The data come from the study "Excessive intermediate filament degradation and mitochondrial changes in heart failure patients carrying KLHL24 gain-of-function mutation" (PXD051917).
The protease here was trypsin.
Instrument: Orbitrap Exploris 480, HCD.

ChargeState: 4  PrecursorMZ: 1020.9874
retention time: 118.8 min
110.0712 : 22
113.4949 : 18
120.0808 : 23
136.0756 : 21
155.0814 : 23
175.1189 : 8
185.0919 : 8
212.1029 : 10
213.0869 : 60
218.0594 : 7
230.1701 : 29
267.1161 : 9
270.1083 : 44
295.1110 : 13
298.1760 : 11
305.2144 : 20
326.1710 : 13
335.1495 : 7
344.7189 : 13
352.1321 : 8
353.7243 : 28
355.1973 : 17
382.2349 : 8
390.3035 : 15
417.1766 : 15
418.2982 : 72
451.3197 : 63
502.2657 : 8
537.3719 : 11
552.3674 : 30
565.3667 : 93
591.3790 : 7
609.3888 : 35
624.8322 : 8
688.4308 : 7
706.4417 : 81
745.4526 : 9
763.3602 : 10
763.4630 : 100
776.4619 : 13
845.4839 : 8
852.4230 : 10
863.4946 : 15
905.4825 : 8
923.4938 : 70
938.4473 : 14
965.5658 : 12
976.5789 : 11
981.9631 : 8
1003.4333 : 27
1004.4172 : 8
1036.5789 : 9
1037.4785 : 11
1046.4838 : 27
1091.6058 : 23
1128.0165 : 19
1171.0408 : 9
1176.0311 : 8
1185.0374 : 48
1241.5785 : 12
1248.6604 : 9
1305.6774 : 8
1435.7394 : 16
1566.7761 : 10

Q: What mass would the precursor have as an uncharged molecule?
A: The m/z less the proton mass (1.00728), all multiplied by 4, is 4079.920 Da.

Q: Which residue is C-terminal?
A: It is lysine (K).

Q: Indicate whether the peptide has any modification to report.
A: Yes: a TMTpro tag on the N-terminus, oxidation on M20, carbamidomethylation on C26 and a TMTpro tag on K31.

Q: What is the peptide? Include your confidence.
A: [TMTpro]-LFPNSLDQTDMHGDSEYNIM[Oxidation]FGPDIC[Carbamidomethyl]GPGTK[TMTpro] 0.99

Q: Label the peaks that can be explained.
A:
- 110.0712: imm(H)
- 120.0808: imm(F)
- 136.0756: imm(Y)
- 155.0814: internal GP
- 185.0919: internal PD-CO
- 212.1029: internal PN
- 213.0869: internal PD
- 218.0594: internal C[Carbamidomethyl]G
- 267.1161: internal M[Oxidation]F-CO
- 270.1083: internal GPD
- 295.1110: internal M[Oxidation]F
- 305.2144: intact tag
- 326.1710: internal PDI
- 344.7189: y4-H2O++
- 352.1321: internal M[Oxidation]FG
- 353.7243: y4++
- 382.2349: y5++
- 390.3035: a1
- 417.1766: internal FGPD
- 418.2982: b1
- 451.3197: y1
- 537.3719: a2
- 552.3674: y2
- 565.3667: b2
- 591.3790: y3-H2O
- 609.3888: y3
- 624.8322: y9++
- 688.4308: y4-H2O
- 706.4417: y4
- 745.4526: y5-H2O
- 763.4630: y5
- 776.4619: b4
- 845.4839: b5-H2O
- 852.4230: b12++
- 863.4946: b5
- 905.4825: y6-H2O
- 923.4938: y6
- 938.4473: b14++
- 976.5789: b6
- 981.9631: b15++
- 1036.5789: y7
- 1037.4785: b16-H2O++
- 1046.4838: b16++
- 1091.6058: b7
- 1128.0165: b17++
- 1176.0311: b18-H2O++
- 1185.0374: b18++
- 1241.5785: b19++
- 1248.6604: y9
- 1305.6774: y10
- 1435.7394: b10
- 1566.7761: b11

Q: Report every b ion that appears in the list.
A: b1, b2, b4, b5, b6, b7, b10, b11, b12, b14, b15, b16, b17, b18 and b19.